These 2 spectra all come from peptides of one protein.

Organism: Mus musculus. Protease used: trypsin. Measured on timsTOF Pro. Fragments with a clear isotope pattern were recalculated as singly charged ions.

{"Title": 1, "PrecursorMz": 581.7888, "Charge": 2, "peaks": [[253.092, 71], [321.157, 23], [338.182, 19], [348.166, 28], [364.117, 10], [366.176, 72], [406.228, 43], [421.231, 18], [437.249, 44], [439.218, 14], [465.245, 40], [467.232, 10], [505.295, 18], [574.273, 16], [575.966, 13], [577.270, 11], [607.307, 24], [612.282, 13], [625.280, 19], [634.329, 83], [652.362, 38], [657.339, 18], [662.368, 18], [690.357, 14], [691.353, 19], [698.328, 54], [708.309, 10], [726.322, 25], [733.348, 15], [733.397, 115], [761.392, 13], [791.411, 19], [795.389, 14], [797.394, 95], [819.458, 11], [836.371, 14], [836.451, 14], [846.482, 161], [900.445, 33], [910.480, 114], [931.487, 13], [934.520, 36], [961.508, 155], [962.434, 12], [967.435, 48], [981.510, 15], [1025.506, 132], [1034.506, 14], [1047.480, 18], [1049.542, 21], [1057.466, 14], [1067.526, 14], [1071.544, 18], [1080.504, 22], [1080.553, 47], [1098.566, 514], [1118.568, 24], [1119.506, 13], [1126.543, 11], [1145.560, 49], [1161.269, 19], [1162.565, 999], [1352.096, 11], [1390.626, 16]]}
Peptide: HDLVM[Oxidation]NVYR (99%)
Assignments: 338.182 -> y(2) | 437.249 -> y(3) | 698.328 -> y(5) | 797.394 -> y(6) | 910.480 -> y(7) | 1025.506 -> y(8) | 253.092 -> b(2) | 366.176 -> b(3) | 465.245 -> b(4) | 612.282 -> b(5) | 726.322 -> b(6) | 321.157 -> y(2)-NH3 | 634.329 -> y(5)-CH4SO | 733.397 -> y(6)-CH4SO | 846.482 -> y(7)-CH4SO | 961.508 -> y(8)-CH4SO | 348.166 -> b(3)-H2O | 708.309 -> b(6)-H2O | 761.392 -> b(7)-CH4SO | 1162.565 -> p

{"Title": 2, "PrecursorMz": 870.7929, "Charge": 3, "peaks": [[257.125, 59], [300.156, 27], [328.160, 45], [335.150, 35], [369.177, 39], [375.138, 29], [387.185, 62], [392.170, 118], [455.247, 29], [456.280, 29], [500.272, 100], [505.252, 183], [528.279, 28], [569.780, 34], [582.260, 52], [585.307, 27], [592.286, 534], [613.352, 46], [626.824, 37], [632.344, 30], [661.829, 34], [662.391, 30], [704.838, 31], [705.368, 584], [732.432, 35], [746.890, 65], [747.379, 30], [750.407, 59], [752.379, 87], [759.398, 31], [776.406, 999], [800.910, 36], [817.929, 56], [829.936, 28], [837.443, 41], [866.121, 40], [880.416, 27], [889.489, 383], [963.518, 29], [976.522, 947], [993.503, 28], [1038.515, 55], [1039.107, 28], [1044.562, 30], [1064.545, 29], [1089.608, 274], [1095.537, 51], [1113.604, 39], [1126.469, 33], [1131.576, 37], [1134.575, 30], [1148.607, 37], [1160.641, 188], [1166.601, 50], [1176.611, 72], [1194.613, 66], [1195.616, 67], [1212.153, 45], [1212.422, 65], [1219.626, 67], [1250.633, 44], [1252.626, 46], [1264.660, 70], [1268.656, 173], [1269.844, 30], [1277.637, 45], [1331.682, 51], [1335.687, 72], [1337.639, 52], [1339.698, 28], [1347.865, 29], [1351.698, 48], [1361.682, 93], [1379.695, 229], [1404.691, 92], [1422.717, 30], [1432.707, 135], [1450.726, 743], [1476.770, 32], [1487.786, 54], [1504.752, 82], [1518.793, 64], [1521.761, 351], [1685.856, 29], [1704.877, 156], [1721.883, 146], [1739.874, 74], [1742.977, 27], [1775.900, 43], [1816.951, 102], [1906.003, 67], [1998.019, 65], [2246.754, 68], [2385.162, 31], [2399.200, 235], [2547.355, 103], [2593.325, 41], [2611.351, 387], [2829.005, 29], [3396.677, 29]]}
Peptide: GETVLIHSGSGGVGQAAISIALSLGC[Carbamidomethyl]R (99%)
Assignments: 335.150 -> y(2) | 392.170 -> y(3) | 505.252 -> y(4) | 592.286 -> y(5) | 705.368 -> y(6) | 776.406 -> y(7) | 889.489 -> y(8) | 976.522 -> y(9) | 1089.608 -> y(10) | 1160.641 -> y(11) | 1998.019 -> y(21) | 387.185 -> b(4) | 500.272 -> b(5) | 613.352 -> b(6) | 750.407 -> b(7) | 837.443 -> b(8) | 1038.515 -> b(11) | 1095.537 -> b(12) | 1194.613 -> b(13) | 1379.695 -> b(15) | 1450.726 -> b(16) | 1521.761 -> b(17) | 817.929 -> b(18)(2+) | 1721.883 -> b(19) | 1906.003 -> b(21) | 375.138 -> y(3)-NH3 | 1268.656 -> y(26)-NH3(2+) | 369.177 -> b(4)-H2O | 1176.611 -> b(13)-H2O | 1361.682 -> b(15)-H2O | 1432.707 -> b(16)-H2O | 1504.752 -> b(17)-NH3 | 752.379 -> b(17)-H2O(2+) | 1704.877 -> b(19)-NH3 | 1816.951 -> b(20)-H2O | 1044.562 -> b(23)-H2O(2+) | 1351.698 -> a(15) | 257.125 -> internal GQA | 328.160 -> internal GQAA | 1195.616 -> b(13) isotope

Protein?
Fatty acid synthase (Fasn, P19096).